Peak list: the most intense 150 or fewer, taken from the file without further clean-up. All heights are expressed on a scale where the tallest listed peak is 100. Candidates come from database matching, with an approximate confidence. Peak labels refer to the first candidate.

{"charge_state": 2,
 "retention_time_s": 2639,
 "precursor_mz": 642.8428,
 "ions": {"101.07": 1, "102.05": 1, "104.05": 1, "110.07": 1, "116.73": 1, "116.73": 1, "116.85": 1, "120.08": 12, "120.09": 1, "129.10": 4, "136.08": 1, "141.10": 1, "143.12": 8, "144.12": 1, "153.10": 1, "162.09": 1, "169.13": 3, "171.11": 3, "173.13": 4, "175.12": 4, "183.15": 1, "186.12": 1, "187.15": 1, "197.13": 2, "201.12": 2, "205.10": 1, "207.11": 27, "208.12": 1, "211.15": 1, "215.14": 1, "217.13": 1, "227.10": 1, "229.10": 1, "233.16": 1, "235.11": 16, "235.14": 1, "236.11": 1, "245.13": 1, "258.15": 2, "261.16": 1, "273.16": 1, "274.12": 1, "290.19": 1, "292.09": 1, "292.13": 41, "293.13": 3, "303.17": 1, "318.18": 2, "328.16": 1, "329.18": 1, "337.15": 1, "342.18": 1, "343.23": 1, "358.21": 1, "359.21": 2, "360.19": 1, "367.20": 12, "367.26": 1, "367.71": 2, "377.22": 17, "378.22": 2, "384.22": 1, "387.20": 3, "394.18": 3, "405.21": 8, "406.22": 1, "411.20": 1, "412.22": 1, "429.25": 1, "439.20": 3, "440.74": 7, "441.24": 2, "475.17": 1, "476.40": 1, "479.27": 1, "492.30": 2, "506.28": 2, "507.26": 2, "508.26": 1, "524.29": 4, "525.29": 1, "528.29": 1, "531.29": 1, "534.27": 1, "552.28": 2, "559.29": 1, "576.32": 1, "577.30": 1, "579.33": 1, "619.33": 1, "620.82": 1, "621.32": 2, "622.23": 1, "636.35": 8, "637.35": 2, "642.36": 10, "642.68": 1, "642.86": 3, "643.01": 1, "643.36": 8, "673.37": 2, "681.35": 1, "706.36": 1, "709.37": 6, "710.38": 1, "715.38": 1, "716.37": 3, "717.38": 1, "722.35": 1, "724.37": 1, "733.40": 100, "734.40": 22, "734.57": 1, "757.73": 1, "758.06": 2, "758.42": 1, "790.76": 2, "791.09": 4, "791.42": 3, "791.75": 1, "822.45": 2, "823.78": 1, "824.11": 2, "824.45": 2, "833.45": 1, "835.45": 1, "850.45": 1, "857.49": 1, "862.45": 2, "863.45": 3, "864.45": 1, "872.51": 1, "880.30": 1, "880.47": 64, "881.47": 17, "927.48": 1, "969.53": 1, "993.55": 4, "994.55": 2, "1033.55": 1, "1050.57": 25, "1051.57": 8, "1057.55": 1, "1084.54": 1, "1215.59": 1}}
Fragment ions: 733.40 [y7], 880.47 [y8], 292.13 [b3], 207.11 [a2], 1050.57 [y10], 734.40 [y7 isotope], 377.22 [a4], 881.47 [y8 isotope], 235.11 [b2], 367.20 [y7++], 120.08 [imm. F], 636.35 [y6], 405.21 [b4], 1051.57 [y10 isotope], 143.12 [internal GI-CO], 440.74 [y8++], 175.12 [y1], 524.29 [a5], 993.55 [y9], 293.13 [b3 isotope], 716.37 [y7-NH3], 387.20 [b4-H2O], 171.11 [internal GI], 441.24 [y8++ isotope], 862.45 [y8-H2O], 318.18 [internal FGI], 367.71 [y7++ isotope], 378.22 [a4 isotope], 994.55 [y9 isotope], 637.35 [y6 isotope], 552.28 [b5], 492.30 [y4], 579.33 [y5], 208.12 [a2 isotope], 274.12 [b3-H2O], 205.10 [internal FG], 534.27 [b5-H2O], 217.13 [internal FP-CO], 245.13 [internal FP], 715.38 [y7-H2O], 525.29 [a5 isotope], 559.29 [internal PGSGLF], 717.38 [y7-NH3 isotope], 236.11 [b2 isotope], 406.22 [b4 isotope], 261.16 [internal IF], 1033.55 [y10-NH3], 233.16 [internal IF-CO], 706.36 [b7], 412.22 [internal PGSGL], 144.12 [internal GI-CO isotope]
Match: SFGIFPGSGLFR - 99%
Molecular formula: C62H89N15O15
Cleavages seen: 8 of 11
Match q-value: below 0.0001
Protein match: RNA helicase (Amuc_0808, B2UQA6)
Species: Akkermansia muciniphila
Neutral mass: 1283.671 Da
Probable second peptide in the scan: TVGLLPMMDFIPNHVSR [z=3] - 201.12 [b2], 258.15 [b3], 709.37 [y6], 969.53 [y8], 1215.59 [y10]

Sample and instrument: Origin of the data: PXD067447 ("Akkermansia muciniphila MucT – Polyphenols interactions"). Origin (species): Akkermansia muciniphila ATCC BAA-835. Experimental condition: strain: MucT (ATCC BAA-835); material: cells; medium: basal medium; treatment: vehicle control; time: 12 h. The proteins underwent trypsin digestion. For these measurements the instrument was Orbitrap Exploris 480 and fragmentation was done by HCD.